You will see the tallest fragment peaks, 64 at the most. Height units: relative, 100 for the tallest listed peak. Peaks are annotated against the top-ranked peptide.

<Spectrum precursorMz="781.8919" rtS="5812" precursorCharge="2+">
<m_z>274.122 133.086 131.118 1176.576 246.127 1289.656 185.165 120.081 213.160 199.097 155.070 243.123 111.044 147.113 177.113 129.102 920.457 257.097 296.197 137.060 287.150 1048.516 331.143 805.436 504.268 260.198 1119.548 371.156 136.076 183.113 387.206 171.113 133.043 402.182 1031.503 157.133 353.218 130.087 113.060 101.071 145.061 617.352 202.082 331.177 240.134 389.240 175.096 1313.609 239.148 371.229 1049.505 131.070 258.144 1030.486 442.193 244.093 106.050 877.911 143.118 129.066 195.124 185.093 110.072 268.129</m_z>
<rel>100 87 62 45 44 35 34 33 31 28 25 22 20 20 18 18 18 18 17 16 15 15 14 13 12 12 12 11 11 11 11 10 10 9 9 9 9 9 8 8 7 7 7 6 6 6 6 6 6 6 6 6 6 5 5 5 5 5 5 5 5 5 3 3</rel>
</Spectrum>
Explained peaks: {"101.071": "imm(Q)", "129.102": "y1-H2O", "130.087": "y1-NH3", "133.043": "imm(C(cam))", "147.113": "y1", "246.127": "a2", "260.198": "y2", "274.122": "b2", "331.143": "C[Carbamidomethyl]LG internal", "371.229": "y3-H2O", "387.206": "b3", "389.240": "y3", "402.182": "C[Carbamidomethyl]LGA internal", "504.268": "y4", "617.352": "y5", "805.436": "y7", "920.457": "y8", "1048.516": "y9", "1119.548": "y10", "1176.576": "y11", "1289.656": "y12"}
Top candidate: LC[Carbamidomethyl]LGAQDSTLDEIK (confidence 0.99)
PTMs: carbamidomethylation on C2
Chemical formula: C65H111N17O25S
Theoretical neutral mass: 1561.7658 Da
Precursor mass error: +2.2 ppm
Matched intensity: 41%
Backbone bonds with an ion: 11 of 13
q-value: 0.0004
Protein: Serpin A12 (SERPINA12, Q8IW75)
Location: 86-99
Taxon: Homo sapiens
Specificity: one end was not made by the enzyme

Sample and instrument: Sample source (organism): Homo sapiens. Sample details: material: skin stratum corneum (tape strip); clinical group: actinic keratosis lesion. The proteins were cleaved with trypsin. The instrument in this experiment was Q Exactive; ions were fragmented by HCD.